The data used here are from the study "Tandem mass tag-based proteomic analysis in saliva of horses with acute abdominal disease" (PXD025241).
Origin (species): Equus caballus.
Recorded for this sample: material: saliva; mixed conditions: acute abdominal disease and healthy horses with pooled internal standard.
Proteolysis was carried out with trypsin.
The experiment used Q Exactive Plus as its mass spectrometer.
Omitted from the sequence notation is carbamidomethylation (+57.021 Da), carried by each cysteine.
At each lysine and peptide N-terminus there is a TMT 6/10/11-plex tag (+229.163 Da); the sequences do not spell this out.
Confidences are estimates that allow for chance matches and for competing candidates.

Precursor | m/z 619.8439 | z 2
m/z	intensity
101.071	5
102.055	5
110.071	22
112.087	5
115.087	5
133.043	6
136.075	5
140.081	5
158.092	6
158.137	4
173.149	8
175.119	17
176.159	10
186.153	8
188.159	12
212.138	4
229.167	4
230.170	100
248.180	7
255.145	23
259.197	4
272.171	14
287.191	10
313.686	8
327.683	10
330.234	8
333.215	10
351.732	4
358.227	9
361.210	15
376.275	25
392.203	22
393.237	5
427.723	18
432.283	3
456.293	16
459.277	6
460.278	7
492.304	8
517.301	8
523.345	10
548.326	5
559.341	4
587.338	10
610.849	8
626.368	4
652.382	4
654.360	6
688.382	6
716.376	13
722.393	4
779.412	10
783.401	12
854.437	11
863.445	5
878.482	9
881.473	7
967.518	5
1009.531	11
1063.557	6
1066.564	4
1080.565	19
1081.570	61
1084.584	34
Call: MVGHEALPR [high, 90%]
Modified residues: only the fixed ones
Elemental formula: C51[13C]4H92N15[15N]O14S
Mass error: -5.8 ppm
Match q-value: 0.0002
Observed mass: 1237.673 Da
Termini: one end was not made by the enzyme
Peak assignments: 230.170 = tag ion, 255.145 = y2-NH3, 110.071 = H immonium, 392.203 = b5^2, 427.723 = b6^2, 175.119 = y1, 456.293 = y4, 361.210 = b1, 272.171 = y2, 783.401 = b5, 854.437 = b6, 779.412 = y7, 327.683 = b4^2, 333.215 = a1, 878.482 = y8, 517.301 = b3, 460.278 = b2, 654.360 = b4, 158.092 = y1-NH3, 967.518 = b7, 112.087 = R-NH3 immonium, 102.055 = E immonium, 722.393 = y6, 626.368 = a4, 432.283 = a2